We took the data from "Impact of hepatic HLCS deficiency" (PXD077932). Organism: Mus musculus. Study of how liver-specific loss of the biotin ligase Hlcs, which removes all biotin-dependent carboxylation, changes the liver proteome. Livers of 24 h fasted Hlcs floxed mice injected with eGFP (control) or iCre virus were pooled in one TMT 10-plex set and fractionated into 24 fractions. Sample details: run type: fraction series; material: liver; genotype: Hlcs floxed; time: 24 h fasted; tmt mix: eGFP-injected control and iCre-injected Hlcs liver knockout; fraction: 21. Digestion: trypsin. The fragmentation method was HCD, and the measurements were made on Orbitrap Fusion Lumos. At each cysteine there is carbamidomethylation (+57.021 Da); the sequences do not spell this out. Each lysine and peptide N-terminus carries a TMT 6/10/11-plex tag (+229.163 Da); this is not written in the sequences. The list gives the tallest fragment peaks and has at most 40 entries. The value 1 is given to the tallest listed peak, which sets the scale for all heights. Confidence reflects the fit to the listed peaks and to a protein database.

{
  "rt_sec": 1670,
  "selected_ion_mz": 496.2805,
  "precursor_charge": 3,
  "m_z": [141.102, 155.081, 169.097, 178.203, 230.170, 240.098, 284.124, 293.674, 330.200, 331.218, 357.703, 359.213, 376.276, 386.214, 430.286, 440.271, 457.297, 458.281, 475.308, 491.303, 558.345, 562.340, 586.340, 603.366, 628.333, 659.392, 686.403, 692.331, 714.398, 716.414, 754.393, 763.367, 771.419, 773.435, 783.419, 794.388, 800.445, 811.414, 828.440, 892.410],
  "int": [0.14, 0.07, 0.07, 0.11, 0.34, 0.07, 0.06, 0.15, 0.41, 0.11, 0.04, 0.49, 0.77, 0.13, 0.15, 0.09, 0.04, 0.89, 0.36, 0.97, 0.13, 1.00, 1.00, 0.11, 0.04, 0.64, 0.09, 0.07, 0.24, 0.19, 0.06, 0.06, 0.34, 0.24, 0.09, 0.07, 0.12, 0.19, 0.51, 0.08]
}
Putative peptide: EVQQGGPADK
Match probability: 0.99
Modified residues: only the fixed ones
Molecular formula: C58[13C]8H109N15[15N]2O21
Theoretical neutral mass: 1485.8193 Da
Share of listed intensity explained: 87%
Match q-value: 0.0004
Source protein: Na(+)/H(+) exchange regulatory cofactor NHE-RF3 (Pdzk1, Q9JIL4)
Observed mass: 1485.820 Da
Order not fixed by the main ion series: none
Assigned peaks:
ion	m/z
internal-PA-28	141.102
internal-GP	155.081
internal-PA	169.097
cleaved tag	230.170
internal-PAD	284.124
y4^2	330.200
a1	331.218
b1	359.213
y1	376.276
a2	430.286
b2-18	440.271
b2	458.281
y2	491.303
a3	558.345
y3	562.340
b3	586.340
y4	659.392
a4	686.403
b4	714.398
y5	716.414
b5-17	754.393
b5	771.419
y6	773.435
a6	800.445
b6-17	811.414
b6	828.440